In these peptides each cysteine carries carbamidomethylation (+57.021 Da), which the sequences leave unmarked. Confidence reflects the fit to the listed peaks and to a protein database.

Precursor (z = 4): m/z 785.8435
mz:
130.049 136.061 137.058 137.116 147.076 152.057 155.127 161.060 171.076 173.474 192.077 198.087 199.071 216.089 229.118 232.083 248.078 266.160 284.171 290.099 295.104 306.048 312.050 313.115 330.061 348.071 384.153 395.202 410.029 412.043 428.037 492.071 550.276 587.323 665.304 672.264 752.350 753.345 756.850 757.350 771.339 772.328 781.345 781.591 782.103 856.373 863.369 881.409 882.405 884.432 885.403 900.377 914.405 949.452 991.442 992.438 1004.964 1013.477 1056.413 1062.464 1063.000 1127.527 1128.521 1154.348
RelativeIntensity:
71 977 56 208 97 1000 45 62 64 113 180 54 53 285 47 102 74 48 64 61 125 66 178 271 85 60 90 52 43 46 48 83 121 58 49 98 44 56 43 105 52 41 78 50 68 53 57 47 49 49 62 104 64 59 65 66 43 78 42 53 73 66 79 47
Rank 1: unidentified
Measured neutral mass: 3139.345 Da

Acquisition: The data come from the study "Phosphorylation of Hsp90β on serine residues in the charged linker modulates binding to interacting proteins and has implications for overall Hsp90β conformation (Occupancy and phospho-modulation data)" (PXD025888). The biological source of the sample is Homo sapiens. Acquisition instrument: Orbitrap Fusion.